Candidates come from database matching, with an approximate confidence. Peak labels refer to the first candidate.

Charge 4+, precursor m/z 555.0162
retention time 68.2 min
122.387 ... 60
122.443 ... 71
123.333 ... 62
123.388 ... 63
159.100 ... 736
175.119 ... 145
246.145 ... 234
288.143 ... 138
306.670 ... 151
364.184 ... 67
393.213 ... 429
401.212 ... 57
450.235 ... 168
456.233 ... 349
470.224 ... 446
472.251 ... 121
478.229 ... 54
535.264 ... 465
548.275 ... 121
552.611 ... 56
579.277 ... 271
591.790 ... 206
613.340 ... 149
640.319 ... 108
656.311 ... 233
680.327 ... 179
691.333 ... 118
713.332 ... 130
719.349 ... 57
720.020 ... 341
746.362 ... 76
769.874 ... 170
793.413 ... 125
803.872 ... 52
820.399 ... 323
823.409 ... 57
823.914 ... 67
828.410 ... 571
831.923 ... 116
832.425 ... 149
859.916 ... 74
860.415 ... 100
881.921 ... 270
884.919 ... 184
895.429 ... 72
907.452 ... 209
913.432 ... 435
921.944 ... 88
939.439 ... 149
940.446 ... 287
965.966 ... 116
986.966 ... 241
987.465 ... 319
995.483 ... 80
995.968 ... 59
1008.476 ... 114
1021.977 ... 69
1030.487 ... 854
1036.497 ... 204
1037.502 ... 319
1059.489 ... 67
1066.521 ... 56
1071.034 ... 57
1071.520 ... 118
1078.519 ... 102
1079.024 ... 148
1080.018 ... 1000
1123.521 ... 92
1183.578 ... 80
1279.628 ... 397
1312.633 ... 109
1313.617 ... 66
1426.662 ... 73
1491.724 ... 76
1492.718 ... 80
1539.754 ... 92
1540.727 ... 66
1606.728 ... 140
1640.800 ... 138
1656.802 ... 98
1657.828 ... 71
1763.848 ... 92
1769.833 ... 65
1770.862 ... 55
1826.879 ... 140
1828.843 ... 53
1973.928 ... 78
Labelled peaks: 175.119 [y1 +R]; 401.212 [y3 +PE]; 472.251 [y4 +A]; 159.100 [z1 +R]; 288.143 [z2 +E]; 456.233 [z4 +AP]; 306.670 [z5^2+ +R]; 364.184 [z6^2+ +D]; 939.439 [z8 +DP]; 470.224 [z8^2+]; 548.275 [z9^2+ +R]; 591.790 [z10^2+ +S]; 656.311 [z11^2+ +E]; 713.332 [z12^2+ +N]; 769.874 [z13^2+ +L]; 820.399 [z14^2+ +T]; 884.919 [z15^2+ +E]; 913.432 [z16^2+ +G]; 986.966 [z17^2+ +F]; 691.333 [z18^3+ +V]; 246.145 [c2 +EV]; 393.213 [c3 +F]; 450.235 [c4 +G]; 579.277 [c5 +E]; 680.327 [c6 +T]; 793.413 [c7 +L]; 907.452 [c8 +N]; 1036.497 [c9 +E]; 1123.521 [c10 +S]; 1279.628 [c11 +R]; 640.319 [c11^2+]; 746.362 [c13^2+ +DP]; 1606.728 [c14 +D]; 803.872 [c14^2+]; 881.921 [c15^2+ +R]; 965.966 [c17^2+ +AP]; 1030.487 [c18^2+ +E]; 613.340 [z5+1]; 940.446 [z8+1]; 1183.578 [z10+1]; 1426.662 [z12+1]; 1539.754 [z13+1]; 1640.800 [z14+1]; 1769.833 [z15+1]; 1973.928 [z17+1]; 987.465 [z17^2+ M+1]
Suggested sequence: EVFGETLNESRDPDRAPER
Est. probability: 0.99
Theoretical neutral mass: 2216.0458 Da; Mass error: -4.5 ppm; Intensity explained: 63%; Bond coverage: 16 of 18; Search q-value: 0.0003; From protein: BTB/POZ domain-containing protein KCTD16 (Kctd16, Q5DTY9); Species: Mus musculus; Neutral mass: 2216.036 Da; Order not fixed by the main ion series: D12-P13, A16-P17

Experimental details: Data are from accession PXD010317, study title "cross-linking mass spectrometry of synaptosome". The sample under study is from Mus musculus. Experimental condition: run type: fraction series; strain: C57BL/6; material: hippocampus; extract: synaptosome fraction; treatment: DSSO cross-linking; fraction: SCX fraction 17. The sample was digested using trypsin. Setup: LTQ Orbitrap Elite, ETD.